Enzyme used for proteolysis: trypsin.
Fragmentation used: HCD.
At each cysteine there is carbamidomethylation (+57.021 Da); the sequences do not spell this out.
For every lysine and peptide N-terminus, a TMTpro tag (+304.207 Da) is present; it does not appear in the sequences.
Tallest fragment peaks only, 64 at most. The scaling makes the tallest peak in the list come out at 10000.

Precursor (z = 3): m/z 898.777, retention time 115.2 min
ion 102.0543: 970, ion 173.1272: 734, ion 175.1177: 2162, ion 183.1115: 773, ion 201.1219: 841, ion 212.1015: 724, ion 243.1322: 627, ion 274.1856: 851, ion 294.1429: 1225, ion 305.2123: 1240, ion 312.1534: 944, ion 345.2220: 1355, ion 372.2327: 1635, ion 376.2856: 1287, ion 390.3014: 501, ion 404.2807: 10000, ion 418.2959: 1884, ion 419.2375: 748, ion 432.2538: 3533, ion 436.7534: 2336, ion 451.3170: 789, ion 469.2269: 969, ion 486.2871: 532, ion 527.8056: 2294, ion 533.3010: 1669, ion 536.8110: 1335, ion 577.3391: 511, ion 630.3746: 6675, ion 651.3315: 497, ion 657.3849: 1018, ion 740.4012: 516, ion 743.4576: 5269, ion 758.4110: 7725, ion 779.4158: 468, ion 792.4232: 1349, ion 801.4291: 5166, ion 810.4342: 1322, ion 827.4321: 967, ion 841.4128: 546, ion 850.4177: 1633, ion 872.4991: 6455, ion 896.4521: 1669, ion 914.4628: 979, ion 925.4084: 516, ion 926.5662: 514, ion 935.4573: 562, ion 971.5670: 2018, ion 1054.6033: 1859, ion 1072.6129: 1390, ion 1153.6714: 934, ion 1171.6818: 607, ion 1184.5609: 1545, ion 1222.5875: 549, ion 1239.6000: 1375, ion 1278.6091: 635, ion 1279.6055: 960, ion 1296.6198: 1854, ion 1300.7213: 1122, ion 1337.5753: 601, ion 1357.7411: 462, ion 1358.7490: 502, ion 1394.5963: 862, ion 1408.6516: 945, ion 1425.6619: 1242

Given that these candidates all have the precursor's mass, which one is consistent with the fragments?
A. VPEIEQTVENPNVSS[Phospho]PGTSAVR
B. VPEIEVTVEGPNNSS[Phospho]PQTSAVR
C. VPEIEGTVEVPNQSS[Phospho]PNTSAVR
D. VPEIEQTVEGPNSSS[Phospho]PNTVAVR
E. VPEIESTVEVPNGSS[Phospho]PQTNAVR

(B)

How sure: almost certain, 98%
Assignments: 404.2807 is b1, 758.4110 is y7, 630.3746 is b3, 872.4991 is b5, 743.4576 is b4, 432.2538 is y4, 175.1177 is y1, 971.5670 is b6, 1054.6033 is b7-H2O, 1296.6198 is y13-H3PO4, 533.3010 is y5, 1072.6129 is b7, 1239.6000 is y12-H3PO4, 345.2220 is y3, 376.2856 is a1, 1425.6619 is y14-H3PO4, 305.2123 is cleaved tag, 1300.7213 is b9, 914.4628 is y9-H3PO4, 102.0543 is E immonium, 469.2269 is int. PEIE, 827.4321 is y8-H3PO4, 1153.6714 is b8-H2O, 1394.5963 is y13, 274.1856 is y2, 201.1219 is int. VT, 183.1115 is int. VT-H2O, 173.1272 is int. VT-CO, 212.1015 is int. PN, 243.1322 is int. EI, 1171.6818 is b8, 1337.5753 is y12, 740.4012 is y7-H2O, 925.4084 is y8, 1358.7490 is b10 isotope, 1357.7411 is b10